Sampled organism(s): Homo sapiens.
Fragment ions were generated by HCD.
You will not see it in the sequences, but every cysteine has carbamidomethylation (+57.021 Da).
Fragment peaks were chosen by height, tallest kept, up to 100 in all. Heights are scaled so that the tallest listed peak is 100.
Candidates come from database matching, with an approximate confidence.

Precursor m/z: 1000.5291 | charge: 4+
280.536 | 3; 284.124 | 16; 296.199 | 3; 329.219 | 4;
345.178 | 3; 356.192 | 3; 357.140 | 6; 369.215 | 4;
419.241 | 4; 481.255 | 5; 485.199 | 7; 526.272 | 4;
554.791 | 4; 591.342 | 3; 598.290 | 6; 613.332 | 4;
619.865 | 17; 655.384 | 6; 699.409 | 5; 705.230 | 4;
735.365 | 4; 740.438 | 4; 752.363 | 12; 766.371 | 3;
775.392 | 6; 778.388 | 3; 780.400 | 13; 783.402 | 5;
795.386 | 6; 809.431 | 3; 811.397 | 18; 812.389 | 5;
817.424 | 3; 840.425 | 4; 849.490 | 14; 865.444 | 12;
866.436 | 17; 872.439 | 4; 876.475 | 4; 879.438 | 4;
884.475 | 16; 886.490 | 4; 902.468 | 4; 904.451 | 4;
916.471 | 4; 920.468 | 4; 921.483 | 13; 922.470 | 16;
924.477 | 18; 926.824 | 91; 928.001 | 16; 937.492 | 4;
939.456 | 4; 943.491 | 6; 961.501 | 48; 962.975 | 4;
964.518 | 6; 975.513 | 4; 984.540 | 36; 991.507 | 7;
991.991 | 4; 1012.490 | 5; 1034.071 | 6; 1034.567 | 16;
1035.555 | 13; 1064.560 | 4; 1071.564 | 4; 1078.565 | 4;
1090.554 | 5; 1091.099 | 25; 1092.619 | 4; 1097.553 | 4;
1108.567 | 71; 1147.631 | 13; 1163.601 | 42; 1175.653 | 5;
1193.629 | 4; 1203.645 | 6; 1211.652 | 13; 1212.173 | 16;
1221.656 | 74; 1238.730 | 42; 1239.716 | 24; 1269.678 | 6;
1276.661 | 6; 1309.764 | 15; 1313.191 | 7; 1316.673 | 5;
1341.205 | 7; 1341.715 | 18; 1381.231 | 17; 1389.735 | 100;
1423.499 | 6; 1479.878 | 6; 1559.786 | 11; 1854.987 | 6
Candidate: SVGIKDVFDFIPGSDQLNVISCQGLAPSQGRPGLSLVK (90%)
Chemical formula: C177H288N48O55S
Monoisotopic mass: 3998.0935 Da
Matched intensity: 62%
Cleavages seen: 15 of 37
Protein: Collagen alpha-1(VI) chain (COL6A1, P12109)
Protein's organism: Homo sapiens
Stretches of unproven order: S1-V7, F8-D9, G13-D15, C22-Q23, G24-L25, P27-K38
Peak assignments: internal QLN = 356.192 | internal PGSD = 357.140 | internal LAPS = 369.215 | b9++ = 481.255 | internal PGSDQ = 485.199 | internal PSQGR = 526.272 | b10++ = 554.791 | y12++ = 619.865 | y13++ = 655.384 | b7 = 699.409 | y15++ = 740.438 | b15-H2O++ = 780.400 | y17++ = 884.475 | y27+++ = 926.824 | y18++ = 928.001 | b9-H2O = 943.491 | b9 = 961.501 | y28+++ = 964.518 | y19++ = 984.540 | y20++ = 1034.071 | b20-NH3++ = 1064.560 | b10-H2O = 1090.554 | y21++ = 1091.099 | b10 = 1108.567 | y22++ = 1147.631 | b11-H2O = 1203.645 | y23++ = 1211.652 | b11 = 1221.656 | y12 = 1238.730 | y13 = 1309.764 | y26++ = 1341.205 | y26++ isotope = 1341.715 | y27-NH3++ = 1381.231 | y27++ = 1389.735 | y15 = 1479.878 | b15-H2O = 1559.786 | y18 = 1854.987